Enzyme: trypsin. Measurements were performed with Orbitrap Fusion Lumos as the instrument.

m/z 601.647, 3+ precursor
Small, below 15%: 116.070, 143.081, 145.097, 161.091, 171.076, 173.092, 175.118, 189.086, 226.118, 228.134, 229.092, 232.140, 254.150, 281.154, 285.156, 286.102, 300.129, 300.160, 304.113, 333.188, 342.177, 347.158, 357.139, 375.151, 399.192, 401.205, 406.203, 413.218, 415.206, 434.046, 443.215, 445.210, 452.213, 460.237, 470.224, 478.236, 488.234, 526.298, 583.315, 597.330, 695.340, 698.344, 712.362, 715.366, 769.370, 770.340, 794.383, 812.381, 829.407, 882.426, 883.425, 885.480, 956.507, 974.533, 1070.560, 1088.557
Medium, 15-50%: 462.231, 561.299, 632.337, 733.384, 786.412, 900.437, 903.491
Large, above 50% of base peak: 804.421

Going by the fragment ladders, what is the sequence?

The 3+ precursor ion, m/z 601.647, has neutral mass 1801.919 Da.

The y ions, taken from the C-terminus, build up from water plus a proton (19.018):
y1 175.118: +156.100 = R
y2 232.140: +57.022 = G
y3 333.188: +101.048 = T
y4 462.231: +129.043 = E
y5 561.299: +99.068 = V
y6 632.337: +71.038 = A
y7 733.384: +101.047 = T
y8 804.421: +71.037 = A
y9 903.491: +99.070 = V
y10 974.533: +71.042 = A
From the end of the y ladder to the whole peptide (MH+): 828.39 = an unread stretch

For the b series, read from the N-terminus and start from a proton (1.007):
b2 189.086: +188.079 = a gap that could be G + M, or S + T
b3 304.113: +115.027 = D
b4 375.151: +71.038 = A
b5 488.234: +113.083 = L/I
b7 715.366: +227.132 = a gap that could be A + R, or L/I + N, or Q + V
b8 829.407: +114.041 = N
b9 900.437: +71.030 = A
b11 1070.560: +170.123 = a gap that could be A + V, or G + L/I

Result: {188.079}DAL{227.132}NAVATAVETGR, incomplete where a mass is shown. Leu and Ile weigh the same, so both are written L.

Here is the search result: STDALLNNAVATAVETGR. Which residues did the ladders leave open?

188.079: ST, 188.080 by calculation
227.132: LN, 227.127 by calculation
Peptide mass: 1801.917 Da (calculated).

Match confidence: confident, 99%
Matched peaks: {"int. AT-CO": 145.097, "a2": 161.091, "b2-H2O": 171.076, "int. AT": 173.092, "y1": 175.118, "b2": 189.086, "int. LN": 228.134, "int. NN": 229.092, "y2": 232.140, "y5++": 281.154, "int. NAV": 285.156, "b3-H2O": 286.102, "int. NNA": 300.129, "b3": 304.113, "y3": 333.188, "int. LNN": 342.177, "a4": 347.158, "b4-H2O": 357.139, "b4": 375.151, "int. TDAL": 401.205, "y4-NH3": 445.210, "a5": 460.237, "y4": 462.231, "b5-H2O": 470.224, "b5": 488.234, "y5": 561.299, "b6-H2O": 583.315, "y6": 632.337, "b7-NH3": 698.344, "b7": 715.366, "y7": 733.384, "y8-H2O": 786.412, "y8": 804.421, "b8-NH3": 812.381, "b8": 829.407, "b9-H2O": 882.426, "b9-NH3": 883.425, "y9-H2O": 885.480, "b9": 900.437, "y9": 903.491, "y10-H2O": 956.507, "y10": 974.533, "b11": 1070.560}